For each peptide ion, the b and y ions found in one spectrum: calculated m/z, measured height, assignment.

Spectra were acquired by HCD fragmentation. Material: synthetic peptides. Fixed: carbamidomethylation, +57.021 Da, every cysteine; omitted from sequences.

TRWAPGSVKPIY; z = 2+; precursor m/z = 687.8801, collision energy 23
983.542 : 100 = b9
392.218 : 69 = y3
597.343 : 51 = b11 2+
855.447 : 27 = b8
540.801 : 17 = b10 2+
515.273 : 15 = b4
520.313 : 8 = y4
860.488 : 7 = y8
756.379 : 3 = b7
182.081 : 3 = y1
1117.604 : 3 = y10
492.275 : 2 = b9 2+
295.165 : 2 = y2
669.347 : 2 = b6
444.235 : 2 = b3
258.156 : 2 = b2
378.693 : 1 = b7 2+

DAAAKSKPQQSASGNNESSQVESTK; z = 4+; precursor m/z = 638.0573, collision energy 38
865.426 : 100 = y8
778.377 : 74 = b16 2+
778.394 : 74 = y7
258.108 : 70 = b3
187.071 : 59 = b2
563.304 : 58 = y5
335.193 : 55 = y3
464.235 : 51 = y4
721.355 : 45 = b15 2+
329.146 : 27 = b4
691.362 : 24 = y6
248.160 : 19 = y2
147.113 : 14 = y1
635.823 : 13 = b13 2+
664.334 : 13 = b14 2+
672.367 : 13 = b7
544.273 : 12 = b6
592.307 : 11 = b12 2+
562.268 : 9 = b17 3+
994.469 : 9 = y9
519.253 : 7 = b16 3+
457.241 : 6 = b5
556.788 : 5 = b11 2+
1183.607 : 4 = b12
842.898 : 4 = b17 2+
897.479 : 4 = b9
1025.537 : 3 = b10
620.289 : 3 = b19 3+
389.701 : 3 = y7 2+
346.185 : 3 = y6 2+
481.239 : 2 = b15 3+
424.218 : 2 = b13 3+

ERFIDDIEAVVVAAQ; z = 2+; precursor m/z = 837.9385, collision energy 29
594.798 : 100 = b10 2+
545.264 : 76 = b9 2+
644.333 : 74 = b11 2+
1188.589 : 70 = b10
147.076 : 69 = y1
218.114 : 58 = y2
1287.658 : 56 = b11
1089.521 : 50 = b9
1386.726 : 36 = b12
1457.763 : 30 = b13
289.151 : 26 = y3
1528.801 : 22 = b14
509.746 : 20 = b8 2+
693.867 : 19 = b12 2+
388.219 : 19 = y4
1018.484 : 15 = b8
776.357 : 12 = b6
487.287 : 11 = y5
661.330 : 7 = b5
889.441 : 7 = b7
729.385 : 4 = b13 2+
546.303 : 2 = b4
445.224 : 2 = b7 2+
286.151 : 1 = b2
433.219 : 1 = b3

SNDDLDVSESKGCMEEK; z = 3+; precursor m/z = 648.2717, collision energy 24
202.082 : 100 = b2
871.366 : 88 = y15 2+
699.797 : 86 = y12 2+
756.339 : 46 = y13 2+
592.750 : 44 = y10 2+
642.284 : 42 = y11 2+
813.853 : 37 = y14 2+
317.109 : 28 = b3
432.136 : 18 = b4
276.155 : 14 = y2
753.291 : 12 = y6
484.712 : 11 = y8 2+
147.113 : 6 = y1
545.220 : 4 = b5

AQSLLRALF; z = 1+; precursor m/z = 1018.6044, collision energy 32
669.404 : 100 = b6
853.525 : 55 = b8
740.441 : 32 = b7
287.135 : 31 = b3
400.219 : 29 = b4
506.309 : 24 = y4
513.303 : 20 = b5
200.103 : 17 = b2
732.477 : 12 = y6
619.393 : 10 = y5